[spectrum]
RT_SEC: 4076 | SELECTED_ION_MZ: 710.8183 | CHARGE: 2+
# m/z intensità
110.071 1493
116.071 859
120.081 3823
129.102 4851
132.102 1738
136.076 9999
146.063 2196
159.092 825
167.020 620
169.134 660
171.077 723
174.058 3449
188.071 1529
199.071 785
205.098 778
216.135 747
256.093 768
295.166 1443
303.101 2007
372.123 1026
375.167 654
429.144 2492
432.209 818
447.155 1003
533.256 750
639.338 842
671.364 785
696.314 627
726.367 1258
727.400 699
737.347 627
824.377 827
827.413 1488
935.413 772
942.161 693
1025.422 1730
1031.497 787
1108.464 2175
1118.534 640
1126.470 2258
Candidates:
* (+42.01)-MESGFTSKDTYL: firm
Mods: acetylation on the N-terminus; Theoretical neutral mass: 1419.6228 Da; Precursor mass error: -0.5 ppm; Species: Homo sapiens; Order not shown by the fragments: K8-D9
Marked peaks: {"132.102": "y1", "295.166": "y2", "639.338": "y5", "726.367": "y6", "827.413": "y7", "1031.497": "y9", "1118.534": "y10", "174.058": "b1", "303.101": "b2", "447.155": "b4", "1025.422": "b9", "1126.470": "b10", "372.123": "b3-H2O", "429.144": "b4-H2O", "1108.464": "b10-H2O", "146.063": "a1", "205.098": "GF internal", "216.135": "SK internal", "432.209": "TSKD internal", "120.081": "Imm-F", "136.076": "Imm-Y"}

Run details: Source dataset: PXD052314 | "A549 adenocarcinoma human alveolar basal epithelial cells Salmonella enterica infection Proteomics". The study covers Escherichia coli and Homo sapiens. The peptides were analyzed without enzymatic digestion. Fragmentation by HCD; spectra measured on Orbitrap Exploris 480.